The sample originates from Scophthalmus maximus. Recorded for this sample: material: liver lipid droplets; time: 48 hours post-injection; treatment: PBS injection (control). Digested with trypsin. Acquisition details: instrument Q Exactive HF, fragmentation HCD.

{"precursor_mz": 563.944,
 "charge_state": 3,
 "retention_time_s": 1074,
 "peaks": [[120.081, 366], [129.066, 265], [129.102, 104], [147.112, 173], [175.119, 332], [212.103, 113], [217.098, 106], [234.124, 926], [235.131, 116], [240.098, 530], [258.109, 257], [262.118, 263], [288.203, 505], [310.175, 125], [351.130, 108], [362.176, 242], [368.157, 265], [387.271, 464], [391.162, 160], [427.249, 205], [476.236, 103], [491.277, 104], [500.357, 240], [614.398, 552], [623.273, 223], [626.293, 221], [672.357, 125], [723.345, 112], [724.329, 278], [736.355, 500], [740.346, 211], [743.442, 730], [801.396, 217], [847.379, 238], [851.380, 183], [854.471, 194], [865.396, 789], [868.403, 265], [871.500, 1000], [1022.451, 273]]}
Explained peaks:
| m/z | ion |
|---|---|
| 129.102 | y1-H2O |
| 147.112 | y1 |
| 310.175 | y2 |
| 362.176 | b6 2+ |
| 626.293 | b5 |
| 723.345 | b6 |
| 740.346 | y6 |
| 851.380 | y7-NH3 |
| 868.403 | y7 |
Peptide matches:
1) VPHYEPVQDESVYK	90%
Mods: none
Chemical formula: C77H112N18O25
Theoretical neutral mass: 1688.8046 Da
Cleavages seen: 6 of 13
Precursor neutral mass: 1688.810 Da
Likely co-fragmented peptide: NFELM(ox)EAEK, 2+, precursor 563.76. Ions: b2 262.118, b3 391.162, y4 476.236, y5 623.273, y6 736.355, y7 865.396